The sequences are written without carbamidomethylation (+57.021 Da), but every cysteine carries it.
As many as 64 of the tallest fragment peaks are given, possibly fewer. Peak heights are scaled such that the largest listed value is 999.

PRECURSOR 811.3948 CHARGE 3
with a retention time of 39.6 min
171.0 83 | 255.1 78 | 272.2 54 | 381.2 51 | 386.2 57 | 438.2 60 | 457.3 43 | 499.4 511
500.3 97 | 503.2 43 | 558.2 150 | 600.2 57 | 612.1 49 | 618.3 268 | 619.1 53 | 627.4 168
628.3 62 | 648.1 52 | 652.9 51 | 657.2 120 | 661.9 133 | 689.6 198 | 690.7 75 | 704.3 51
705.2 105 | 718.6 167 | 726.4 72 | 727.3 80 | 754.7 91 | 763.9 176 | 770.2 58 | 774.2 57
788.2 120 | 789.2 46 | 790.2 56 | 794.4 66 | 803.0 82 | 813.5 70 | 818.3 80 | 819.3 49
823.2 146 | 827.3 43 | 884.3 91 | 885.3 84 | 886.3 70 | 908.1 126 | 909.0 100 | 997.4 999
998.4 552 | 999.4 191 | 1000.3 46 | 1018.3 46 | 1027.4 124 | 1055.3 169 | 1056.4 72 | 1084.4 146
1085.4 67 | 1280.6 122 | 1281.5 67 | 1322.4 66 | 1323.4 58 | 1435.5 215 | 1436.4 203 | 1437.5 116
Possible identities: no peptide assigned
Neutral mass: 2431.163 Da

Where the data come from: The sample was obtained from Sus scrofa domesticus. Conditions of this sample: material: articular cartilage explant; medium: SILAC DMEM with 10% dialyzed FBS, heavy arginine and lysine. Digestion enzyme: trypsin. Which instrument and fragmentation? Orbitrap Fusion Lumos and HCD. Fragment m/z values are accurate only to about 0.5.